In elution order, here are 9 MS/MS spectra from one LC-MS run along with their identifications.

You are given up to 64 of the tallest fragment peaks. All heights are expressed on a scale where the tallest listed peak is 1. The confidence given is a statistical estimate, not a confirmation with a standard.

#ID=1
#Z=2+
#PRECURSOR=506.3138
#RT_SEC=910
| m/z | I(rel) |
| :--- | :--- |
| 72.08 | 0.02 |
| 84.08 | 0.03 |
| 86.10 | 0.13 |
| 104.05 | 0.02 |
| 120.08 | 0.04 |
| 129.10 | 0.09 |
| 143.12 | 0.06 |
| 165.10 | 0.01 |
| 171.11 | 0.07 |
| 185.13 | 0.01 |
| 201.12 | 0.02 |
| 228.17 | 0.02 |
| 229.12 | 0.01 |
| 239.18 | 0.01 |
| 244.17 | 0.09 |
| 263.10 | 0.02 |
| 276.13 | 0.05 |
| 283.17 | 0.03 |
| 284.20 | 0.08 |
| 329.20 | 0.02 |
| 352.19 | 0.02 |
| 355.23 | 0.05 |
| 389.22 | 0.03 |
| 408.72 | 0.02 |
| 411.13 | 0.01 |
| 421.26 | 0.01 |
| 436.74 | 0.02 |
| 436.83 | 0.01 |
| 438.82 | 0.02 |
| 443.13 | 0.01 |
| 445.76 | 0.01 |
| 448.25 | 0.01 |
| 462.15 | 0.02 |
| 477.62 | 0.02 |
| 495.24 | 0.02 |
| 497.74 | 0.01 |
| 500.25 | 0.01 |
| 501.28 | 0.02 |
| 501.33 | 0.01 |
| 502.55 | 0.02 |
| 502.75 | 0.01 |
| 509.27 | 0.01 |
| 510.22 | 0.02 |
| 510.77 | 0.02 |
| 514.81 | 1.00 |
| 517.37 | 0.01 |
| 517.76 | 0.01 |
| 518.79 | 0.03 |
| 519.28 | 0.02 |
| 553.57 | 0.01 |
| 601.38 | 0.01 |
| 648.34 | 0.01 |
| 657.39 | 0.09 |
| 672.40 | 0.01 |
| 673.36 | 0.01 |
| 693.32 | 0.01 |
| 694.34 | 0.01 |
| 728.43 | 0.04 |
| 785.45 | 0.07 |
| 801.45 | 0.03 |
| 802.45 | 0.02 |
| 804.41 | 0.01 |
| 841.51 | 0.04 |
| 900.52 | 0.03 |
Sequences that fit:
1) AVIAPSAVVGK (90%)
Precursor mass error: +0.6 ppm
Annotation: 657.39 y(7), 329.20 y(7)^2+, 728.43 y(8), 841.51 y(9), 421.26 y(9)^2+, 171.11 b(2), 284.20 b(3), 355.23 b(4), 129.10 y(1)-18, 143.12 a(2), 72.08 imm. V, 84.08 imm. K-17, 86.10 imm. L/I

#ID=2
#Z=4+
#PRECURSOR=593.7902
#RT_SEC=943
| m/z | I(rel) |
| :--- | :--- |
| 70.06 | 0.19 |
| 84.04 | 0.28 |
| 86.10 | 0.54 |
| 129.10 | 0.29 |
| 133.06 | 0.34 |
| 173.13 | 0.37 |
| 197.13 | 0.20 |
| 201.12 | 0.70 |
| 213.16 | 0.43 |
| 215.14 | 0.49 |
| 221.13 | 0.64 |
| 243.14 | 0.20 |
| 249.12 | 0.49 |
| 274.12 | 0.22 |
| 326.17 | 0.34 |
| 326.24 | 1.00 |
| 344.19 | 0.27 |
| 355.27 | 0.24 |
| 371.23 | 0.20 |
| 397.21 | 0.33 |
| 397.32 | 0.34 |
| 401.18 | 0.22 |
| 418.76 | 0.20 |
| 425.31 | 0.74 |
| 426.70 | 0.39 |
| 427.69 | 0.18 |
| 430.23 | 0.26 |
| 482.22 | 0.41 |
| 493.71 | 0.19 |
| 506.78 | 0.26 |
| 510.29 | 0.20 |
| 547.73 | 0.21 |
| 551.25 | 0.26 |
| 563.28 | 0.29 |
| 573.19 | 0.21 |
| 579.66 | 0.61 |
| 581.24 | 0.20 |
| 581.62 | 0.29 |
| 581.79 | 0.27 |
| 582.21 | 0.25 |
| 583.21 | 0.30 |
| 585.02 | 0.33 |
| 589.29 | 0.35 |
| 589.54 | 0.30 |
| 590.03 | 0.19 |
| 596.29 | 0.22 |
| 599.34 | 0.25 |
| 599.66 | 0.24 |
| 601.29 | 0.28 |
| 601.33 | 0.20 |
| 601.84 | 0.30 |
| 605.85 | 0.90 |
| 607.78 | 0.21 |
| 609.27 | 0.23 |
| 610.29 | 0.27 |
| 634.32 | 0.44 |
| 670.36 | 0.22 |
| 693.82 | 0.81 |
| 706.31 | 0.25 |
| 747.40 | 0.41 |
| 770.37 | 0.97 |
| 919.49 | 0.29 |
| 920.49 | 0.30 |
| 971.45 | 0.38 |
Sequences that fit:
1) KLIC(+57.02)ATNGQTYRNPC(+57.02)IFC(+57.02)R (90%)
Precursor mass error: -1.3 ppm
Annotation: 482.22 y(3), 426.70 y(6)^2+, 693.82 y(10)^2+, 355.27 b(3), 344.19 b(6)^2+, 670.36 b(6)-17, 589.29 p-18^4+, 70.06 imm. P, 84.04 imm. Q-17, 86.10 imm. L/I, 589.54 p-18^4+ iso1

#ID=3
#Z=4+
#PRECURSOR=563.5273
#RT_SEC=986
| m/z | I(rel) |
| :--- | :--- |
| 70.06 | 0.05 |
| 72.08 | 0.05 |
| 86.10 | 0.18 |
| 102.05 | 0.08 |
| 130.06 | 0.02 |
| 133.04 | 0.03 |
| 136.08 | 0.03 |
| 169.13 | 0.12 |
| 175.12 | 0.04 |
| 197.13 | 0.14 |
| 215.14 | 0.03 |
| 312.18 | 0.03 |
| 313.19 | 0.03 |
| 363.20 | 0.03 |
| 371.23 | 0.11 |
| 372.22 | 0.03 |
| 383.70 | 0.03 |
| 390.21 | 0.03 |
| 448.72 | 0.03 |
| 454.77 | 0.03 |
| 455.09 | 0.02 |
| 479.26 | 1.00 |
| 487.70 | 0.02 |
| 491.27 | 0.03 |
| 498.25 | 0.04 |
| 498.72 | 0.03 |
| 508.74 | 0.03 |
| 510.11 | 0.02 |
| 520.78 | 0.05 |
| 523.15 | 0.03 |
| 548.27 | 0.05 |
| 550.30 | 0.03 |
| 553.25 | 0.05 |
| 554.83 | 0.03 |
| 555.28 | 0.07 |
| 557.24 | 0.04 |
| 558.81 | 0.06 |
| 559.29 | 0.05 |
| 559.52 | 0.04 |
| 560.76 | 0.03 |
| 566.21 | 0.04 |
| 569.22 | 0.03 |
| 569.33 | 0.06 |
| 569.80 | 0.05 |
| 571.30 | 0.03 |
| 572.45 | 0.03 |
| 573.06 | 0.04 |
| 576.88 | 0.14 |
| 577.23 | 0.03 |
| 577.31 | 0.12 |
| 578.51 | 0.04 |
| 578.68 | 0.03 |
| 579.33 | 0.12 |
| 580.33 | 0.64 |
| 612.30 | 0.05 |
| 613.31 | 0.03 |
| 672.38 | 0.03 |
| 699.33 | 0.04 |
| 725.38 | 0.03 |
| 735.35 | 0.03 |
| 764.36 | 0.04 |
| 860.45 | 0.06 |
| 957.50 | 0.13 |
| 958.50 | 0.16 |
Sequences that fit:
1) VHRKEDMILDC(+57.02)ELNWHR (90%)
Precursor mass error: +0.7 ppm
Annotation: 175.12 y(1), 312.18 y(2), 498.25 y(3), 612.30 y(4), 725.38 y(5), 363.20 y(5)^2+, 448.72 b(7)^2+, 699.33 b(11)^2+, 498.72 y(7)-18^2+, 72.08 imm. V, 86.10 imm. L/I, 102.05 imm. E

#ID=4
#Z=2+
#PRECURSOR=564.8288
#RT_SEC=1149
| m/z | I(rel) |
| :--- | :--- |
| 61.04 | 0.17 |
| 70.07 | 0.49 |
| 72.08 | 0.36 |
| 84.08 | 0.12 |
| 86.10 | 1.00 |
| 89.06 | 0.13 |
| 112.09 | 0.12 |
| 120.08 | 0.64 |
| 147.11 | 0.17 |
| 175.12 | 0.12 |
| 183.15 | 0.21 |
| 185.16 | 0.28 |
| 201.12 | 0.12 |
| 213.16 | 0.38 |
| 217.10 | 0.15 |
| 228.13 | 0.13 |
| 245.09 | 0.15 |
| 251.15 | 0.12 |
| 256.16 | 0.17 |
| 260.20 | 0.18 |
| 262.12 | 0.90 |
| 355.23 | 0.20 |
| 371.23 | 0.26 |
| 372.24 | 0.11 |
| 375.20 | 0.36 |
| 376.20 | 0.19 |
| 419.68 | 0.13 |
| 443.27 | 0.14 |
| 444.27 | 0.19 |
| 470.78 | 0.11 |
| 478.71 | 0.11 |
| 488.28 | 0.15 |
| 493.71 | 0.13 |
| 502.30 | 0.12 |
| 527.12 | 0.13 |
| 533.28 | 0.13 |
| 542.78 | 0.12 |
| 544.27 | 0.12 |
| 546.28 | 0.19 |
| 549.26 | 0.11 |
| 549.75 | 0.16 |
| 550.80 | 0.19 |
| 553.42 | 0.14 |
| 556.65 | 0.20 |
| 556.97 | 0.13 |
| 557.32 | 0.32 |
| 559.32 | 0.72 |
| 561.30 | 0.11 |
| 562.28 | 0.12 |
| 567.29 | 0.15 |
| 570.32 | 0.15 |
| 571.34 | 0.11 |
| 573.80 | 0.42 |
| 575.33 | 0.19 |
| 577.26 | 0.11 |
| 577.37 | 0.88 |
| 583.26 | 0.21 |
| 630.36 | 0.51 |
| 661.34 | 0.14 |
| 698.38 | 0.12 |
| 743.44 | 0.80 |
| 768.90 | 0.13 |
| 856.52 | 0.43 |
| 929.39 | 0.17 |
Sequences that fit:
1) AAIVIQATWR (90%)
Precursor mass error: -1.8 ppm
Annotation: 175.12 y(1), 533.28 y(4), 661.34 y(5), 256.16 b(3), 355.23 b(4), 72.08 imm. V, 86.10 imm. L/I, 112.09 imm. R-17

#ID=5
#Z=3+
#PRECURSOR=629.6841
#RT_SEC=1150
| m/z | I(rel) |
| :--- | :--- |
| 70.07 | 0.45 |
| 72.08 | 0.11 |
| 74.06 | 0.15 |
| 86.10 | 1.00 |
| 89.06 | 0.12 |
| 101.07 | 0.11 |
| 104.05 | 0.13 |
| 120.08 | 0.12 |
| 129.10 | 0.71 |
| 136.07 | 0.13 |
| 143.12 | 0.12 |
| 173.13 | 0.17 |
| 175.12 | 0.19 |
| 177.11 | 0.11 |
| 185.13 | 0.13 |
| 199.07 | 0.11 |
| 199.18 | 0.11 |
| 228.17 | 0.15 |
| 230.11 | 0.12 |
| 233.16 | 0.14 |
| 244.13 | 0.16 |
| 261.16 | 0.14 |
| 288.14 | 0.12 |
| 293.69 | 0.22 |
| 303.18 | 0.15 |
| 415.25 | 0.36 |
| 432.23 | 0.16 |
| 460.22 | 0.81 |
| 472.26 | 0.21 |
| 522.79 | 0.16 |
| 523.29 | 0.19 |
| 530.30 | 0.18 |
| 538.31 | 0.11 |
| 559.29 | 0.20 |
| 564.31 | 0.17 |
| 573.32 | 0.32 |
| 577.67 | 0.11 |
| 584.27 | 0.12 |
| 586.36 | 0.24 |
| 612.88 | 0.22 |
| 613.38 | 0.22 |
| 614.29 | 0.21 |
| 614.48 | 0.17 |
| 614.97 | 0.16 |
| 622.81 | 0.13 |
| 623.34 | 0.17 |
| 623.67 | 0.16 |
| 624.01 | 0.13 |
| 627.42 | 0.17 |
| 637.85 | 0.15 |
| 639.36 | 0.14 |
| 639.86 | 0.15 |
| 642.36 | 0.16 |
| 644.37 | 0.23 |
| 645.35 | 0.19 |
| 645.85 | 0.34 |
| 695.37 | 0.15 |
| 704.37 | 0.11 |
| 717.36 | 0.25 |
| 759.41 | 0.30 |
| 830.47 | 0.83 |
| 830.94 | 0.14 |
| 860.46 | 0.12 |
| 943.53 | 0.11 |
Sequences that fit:
1) VKDLEGMISSQIPSVKR (90%)
Precursor mass error: +0.5 ppm
Annotation: 175.12 y(1), 586.36 y(5), 293.69 y(5)^2+, 623.34 y(11)^2+, 228.17 b(2), 623.67 p-18^3+, 624.01 p-17^3+, 70.07 imm. P, 72.08 imm. V, 86.10 imm. L/I, 101.07 imm. Q, 104.05 imm. M

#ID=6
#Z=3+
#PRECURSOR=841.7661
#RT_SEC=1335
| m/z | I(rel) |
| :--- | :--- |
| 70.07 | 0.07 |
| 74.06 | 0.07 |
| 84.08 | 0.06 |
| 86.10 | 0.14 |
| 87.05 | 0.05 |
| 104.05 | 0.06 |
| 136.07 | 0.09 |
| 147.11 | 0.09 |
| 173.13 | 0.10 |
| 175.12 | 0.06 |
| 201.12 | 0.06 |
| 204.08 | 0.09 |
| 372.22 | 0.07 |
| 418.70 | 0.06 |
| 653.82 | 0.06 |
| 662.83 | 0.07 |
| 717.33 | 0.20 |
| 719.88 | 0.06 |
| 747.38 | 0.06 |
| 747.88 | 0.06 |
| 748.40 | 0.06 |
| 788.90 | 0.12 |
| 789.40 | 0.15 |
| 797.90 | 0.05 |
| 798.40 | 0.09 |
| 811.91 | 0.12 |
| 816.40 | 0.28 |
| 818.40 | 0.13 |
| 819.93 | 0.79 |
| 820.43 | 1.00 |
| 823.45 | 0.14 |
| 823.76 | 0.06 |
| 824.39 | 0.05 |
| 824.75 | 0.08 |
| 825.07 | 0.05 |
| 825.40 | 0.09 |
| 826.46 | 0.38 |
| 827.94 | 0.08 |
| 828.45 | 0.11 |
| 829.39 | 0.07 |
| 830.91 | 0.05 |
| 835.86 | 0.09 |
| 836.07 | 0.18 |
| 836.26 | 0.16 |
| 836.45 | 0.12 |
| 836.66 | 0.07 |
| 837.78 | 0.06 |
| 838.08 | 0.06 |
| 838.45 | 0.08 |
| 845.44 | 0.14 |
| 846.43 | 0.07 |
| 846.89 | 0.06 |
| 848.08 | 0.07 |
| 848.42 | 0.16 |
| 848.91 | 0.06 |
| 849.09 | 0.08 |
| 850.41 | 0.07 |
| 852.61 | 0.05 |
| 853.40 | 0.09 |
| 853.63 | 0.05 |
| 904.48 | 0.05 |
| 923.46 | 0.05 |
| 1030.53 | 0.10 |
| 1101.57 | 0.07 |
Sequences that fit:
1) MGFAGQTRPIYTVATIVGC(+57.02)QPQK (90%)
Precursor mass error: -0.4 ppm
Annotation: 147.11 y(1), 74.06 y(1)^2+, 372.22 y(3), 717.33 y(6), 816.40 y(7), 1030.53 y(9), 1101.57 y(10), 747.38 b(14)^2+, 797.90 b(15)^2+, 653.82 b(12)-17^2+, 788.90 b(15)-18^2+, 789.40 b(15)-17^2+, 845.44 b(16)-18^2+, 70.07 imm. P, 84.08 imm. K-17, 86.10 imm. L/I, 104.05 imm. M, 136.07 imm. Y, 747.88 b(14)^2+ iso1, 798.40 b(15)^2+ iso1

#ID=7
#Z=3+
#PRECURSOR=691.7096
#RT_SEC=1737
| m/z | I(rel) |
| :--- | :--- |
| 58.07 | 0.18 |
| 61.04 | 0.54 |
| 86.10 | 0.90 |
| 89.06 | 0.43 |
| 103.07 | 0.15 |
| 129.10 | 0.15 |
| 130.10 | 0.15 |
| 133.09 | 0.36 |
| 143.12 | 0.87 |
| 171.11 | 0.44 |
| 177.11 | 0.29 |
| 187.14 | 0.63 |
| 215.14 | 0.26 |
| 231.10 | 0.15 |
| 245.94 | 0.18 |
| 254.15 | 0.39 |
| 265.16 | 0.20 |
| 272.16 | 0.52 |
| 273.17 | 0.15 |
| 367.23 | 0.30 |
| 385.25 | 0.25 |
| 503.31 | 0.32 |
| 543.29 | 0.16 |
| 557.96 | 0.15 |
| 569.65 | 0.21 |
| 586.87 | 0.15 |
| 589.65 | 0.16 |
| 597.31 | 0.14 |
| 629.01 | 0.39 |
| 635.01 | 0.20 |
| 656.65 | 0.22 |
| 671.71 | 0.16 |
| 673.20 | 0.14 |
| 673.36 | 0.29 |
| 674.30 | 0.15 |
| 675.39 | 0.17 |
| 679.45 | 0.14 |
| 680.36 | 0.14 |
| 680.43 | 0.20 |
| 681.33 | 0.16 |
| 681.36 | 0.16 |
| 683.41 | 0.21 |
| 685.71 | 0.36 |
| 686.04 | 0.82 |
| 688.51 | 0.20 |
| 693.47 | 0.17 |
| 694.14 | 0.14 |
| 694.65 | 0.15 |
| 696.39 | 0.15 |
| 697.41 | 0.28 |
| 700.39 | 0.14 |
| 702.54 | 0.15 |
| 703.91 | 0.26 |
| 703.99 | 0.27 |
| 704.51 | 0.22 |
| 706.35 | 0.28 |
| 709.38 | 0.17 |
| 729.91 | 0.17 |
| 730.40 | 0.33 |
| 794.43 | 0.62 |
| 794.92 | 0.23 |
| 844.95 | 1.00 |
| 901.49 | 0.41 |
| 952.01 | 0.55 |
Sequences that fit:
1) GLTLTELWEGLTVEDIRK (90%)
Precursor mass error: -4.0 ppm
Annotation: 673.36 y(11)^2+, 729.91 y(12)^2+, 794.43 y(13)^2+, 844.95 y(14)^2+, 901.49 y(15)^2+, 952.01 y(16)^2+, 635.01 y(16)^3+, 171.11 b(2), 272.16 b(3), 385.25 b(4), 129.10 y(1)-18, 254.15 b(3)-18, 367.23 b(4)-18, 143.12 a(2), 685.71 p-18^3+, 686.04 p-17^3+, 187.14 int LT-28, 215.14 int LT, 231.10 int TE, 86.10 imm. L/I

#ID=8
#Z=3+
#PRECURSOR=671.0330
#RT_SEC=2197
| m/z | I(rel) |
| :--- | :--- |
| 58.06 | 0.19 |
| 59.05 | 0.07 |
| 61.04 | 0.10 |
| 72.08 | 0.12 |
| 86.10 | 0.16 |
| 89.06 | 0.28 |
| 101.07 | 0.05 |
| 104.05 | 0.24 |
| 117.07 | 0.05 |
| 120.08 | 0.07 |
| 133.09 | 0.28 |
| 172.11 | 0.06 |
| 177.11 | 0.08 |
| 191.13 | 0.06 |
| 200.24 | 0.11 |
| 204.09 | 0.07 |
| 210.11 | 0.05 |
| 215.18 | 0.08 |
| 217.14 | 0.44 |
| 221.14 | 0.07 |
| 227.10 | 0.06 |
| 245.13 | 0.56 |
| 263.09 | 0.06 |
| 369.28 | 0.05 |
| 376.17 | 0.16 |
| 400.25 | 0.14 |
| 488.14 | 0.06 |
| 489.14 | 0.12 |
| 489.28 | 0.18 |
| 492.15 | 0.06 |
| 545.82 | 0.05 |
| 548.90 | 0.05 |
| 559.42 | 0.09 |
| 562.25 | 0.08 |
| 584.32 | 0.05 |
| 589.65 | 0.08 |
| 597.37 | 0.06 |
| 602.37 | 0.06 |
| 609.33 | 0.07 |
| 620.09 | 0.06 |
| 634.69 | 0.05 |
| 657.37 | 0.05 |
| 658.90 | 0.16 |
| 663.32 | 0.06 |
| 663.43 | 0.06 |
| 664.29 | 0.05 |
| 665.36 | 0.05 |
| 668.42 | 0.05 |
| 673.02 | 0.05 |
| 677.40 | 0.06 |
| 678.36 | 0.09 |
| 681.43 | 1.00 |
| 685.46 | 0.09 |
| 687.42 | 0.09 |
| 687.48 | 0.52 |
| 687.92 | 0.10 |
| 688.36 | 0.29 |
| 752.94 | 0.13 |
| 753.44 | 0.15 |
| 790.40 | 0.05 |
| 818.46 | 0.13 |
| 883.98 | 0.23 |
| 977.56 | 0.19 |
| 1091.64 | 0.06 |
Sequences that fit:
1) MLMMMGLLLPLVYAMKR (99%)
Precursor mass error: +2.3 ppm
Annotation: 977.56 y(8), 489.28 y(8)^2+, 545.82 y(9)^2+, 602.37 y(10)^2+, 658.90 y(11)^2+, 687.42 y(12)^2+, 752.94 y(13)^2+, 818.46 y(14)^2+, 883.98 y(15)^2+, 589.65 y(15)^3+, 245.13 b(2), 376.17 b(3), 217.14 a(2), 665.36 p-17^3+, 72.08 imm. V, 86.10 imm. L/I, 104.05 imm. M, 687.92 y(12)^2+ iso1, 753.44 y(13)^2+ iso1

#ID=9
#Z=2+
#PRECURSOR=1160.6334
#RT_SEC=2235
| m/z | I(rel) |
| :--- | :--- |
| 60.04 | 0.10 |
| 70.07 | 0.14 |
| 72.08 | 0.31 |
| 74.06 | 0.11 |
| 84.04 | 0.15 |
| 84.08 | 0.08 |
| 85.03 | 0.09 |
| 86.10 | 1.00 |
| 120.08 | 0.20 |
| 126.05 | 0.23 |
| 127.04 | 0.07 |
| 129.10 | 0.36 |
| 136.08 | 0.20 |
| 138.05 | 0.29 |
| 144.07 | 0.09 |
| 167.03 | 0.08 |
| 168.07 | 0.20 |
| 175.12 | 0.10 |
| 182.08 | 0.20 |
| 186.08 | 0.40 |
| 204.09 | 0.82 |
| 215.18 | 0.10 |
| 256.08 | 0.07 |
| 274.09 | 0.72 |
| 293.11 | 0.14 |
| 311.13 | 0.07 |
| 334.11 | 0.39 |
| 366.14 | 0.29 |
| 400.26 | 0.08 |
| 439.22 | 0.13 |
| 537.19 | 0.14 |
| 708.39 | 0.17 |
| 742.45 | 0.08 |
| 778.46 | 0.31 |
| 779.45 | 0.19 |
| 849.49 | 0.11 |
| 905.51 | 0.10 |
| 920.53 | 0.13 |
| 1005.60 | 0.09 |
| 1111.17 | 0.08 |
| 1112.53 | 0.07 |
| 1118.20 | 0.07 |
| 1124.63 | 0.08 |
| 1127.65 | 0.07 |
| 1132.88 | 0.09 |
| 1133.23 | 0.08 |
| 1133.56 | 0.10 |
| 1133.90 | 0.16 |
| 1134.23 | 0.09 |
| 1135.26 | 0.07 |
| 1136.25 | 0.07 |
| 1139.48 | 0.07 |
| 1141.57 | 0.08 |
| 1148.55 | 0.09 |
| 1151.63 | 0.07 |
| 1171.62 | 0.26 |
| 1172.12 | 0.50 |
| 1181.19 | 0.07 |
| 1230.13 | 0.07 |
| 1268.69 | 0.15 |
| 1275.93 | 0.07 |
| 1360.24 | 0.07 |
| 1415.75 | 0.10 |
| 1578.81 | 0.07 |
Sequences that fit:
1) LLAVMTLYFGSGFAAPFFIVR (90%)
Precursor mass error: +1.4 ppm
Annotation: 175.12 y(1), 778.46 y(6), 849.49 y(7), 920.53 y(8), 1124.63 y(10), 1268.69 y(12), 1415.75 y(13), 708.39 y(13)^2+, 1578.81 y(14), 742.45 b(7), 905.51 b(8), 1151.63 p-18^2+, 60.04 imm. S, 70.07 imm. P, 72.08 imm. V, 74.06 imm. T, 86.10 imm. L/I, 120.08 imm. F, 136.08 imm. Y

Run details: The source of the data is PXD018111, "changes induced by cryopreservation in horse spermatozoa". The sample was prepared from Equus caballus. The study examines how cryopreservation changes the proteome of stallion spermatozoa. It uses a split-sample design: each ejaculate was divided into a fresh aliquot and a frozen-thawed aliquot. Samples were pooled per stallion before LC-MS/MS proteomics. The peptides result from digestion with trypsin. Note that fragmentation was by CID.